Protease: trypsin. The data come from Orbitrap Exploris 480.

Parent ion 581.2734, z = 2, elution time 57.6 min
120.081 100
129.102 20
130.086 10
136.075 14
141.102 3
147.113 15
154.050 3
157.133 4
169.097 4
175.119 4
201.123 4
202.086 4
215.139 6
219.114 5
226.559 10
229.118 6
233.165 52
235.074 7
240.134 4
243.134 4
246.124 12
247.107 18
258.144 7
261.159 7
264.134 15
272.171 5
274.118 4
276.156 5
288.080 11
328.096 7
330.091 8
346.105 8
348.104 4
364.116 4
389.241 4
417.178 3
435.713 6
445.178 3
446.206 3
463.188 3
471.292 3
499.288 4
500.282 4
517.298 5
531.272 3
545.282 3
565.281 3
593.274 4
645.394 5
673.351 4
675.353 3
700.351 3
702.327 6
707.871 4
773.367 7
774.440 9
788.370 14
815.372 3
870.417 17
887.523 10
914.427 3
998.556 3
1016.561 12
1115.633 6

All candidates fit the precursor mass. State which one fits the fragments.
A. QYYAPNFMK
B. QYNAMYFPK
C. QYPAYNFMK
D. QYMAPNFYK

The peptide is QYPAYNFMK (C).

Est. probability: 99%
Ions assigned: 120.081 -> imm(F), 129.102 -> y1-H2O, 130.086 -> y1-NH3, 136.075 -> imm(Y), 147.113 -> y1, 264.134 -> a2, 274.118 -> b2-H2O, 435.713 -> y7++, 446.206 -> int PAYN, 593.274 -> int PAYNF, 702.327 -> y5, 773.367 -> y6, 870.417 -> y7
Probable second peptide in the scan: FIESM(ox)VEIEKQLEK, 3+, precursor 580.30. Ions: 261.159 -> b2, 276.156 -> y2, 389.241 -> y3, 517.298 -> y4, 645.394 -> y5, 774.440 -> y6, 887.523 -> y7, 1016.561 -> y8, 1115.633 -> y9